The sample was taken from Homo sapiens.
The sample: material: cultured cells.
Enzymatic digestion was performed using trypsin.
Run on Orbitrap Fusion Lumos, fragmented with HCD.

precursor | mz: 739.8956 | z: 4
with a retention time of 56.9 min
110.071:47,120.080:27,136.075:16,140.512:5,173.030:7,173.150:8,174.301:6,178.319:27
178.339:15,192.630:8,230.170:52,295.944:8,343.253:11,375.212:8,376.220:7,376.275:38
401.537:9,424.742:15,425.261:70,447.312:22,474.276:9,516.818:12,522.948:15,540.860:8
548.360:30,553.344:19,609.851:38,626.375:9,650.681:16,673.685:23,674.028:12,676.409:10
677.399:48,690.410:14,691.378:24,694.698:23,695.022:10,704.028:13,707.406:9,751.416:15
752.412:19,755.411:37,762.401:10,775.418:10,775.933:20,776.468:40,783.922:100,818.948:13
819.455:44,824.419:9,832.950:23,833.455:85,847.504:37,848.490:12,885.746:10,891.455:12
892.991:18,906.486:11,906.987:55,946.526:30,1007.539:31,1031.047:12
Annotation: 376.275 y_1 +K[+229.1629], 447.312 y_2 +A, 548.360 y_3 +T, 677.399 y_4 +E, 776.468 y_5 +V, 847.504 y_6 +A, 1007.539 y_7 +C[+57.0215], 343.253 b_1 +[+229.1629]-L, 516.818 b_5 2+, 609.851 b_7 2+ +GE, 691.378 b_8 2+ +Y, 755.411 b_9 2+ +Q, 783.922 b_10 2+ +G, 833.455 b_11 2+ +V, 906.987 b_12 2+ +F, 650.681 b_13 3+ +H, 704.028 b_14 3+ +C[+57.0215], 110.071 immonium H, 120.080 immonium F, 136.075 immonium Y, 230.170 intact tag
Likeliest peptide: [+229.1629]-LMNSK[+229.1629]GEYQGVFHC[+57.0215]AVETAK[+229.1629] (secure, 99%)
Modifications: a TMT 6/10/11-plex tag on the N-terminus, a TMT 6/10/11-plex tag on K5, carbamidomethylation on C14 and a TMT 6/10/11-plex tag on K20
Theoretical neutral mass: 2955.5555 Da
Error: -0.8 ppm
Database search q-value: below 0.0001
Protein: Mitochondrial dicarboxylate carrier (SLC25A10, Q9UBX3)
Organism: Homo sapiens
Neutral mass: 2955.553 Da
Order taken from the database: M2-K5, G6-E7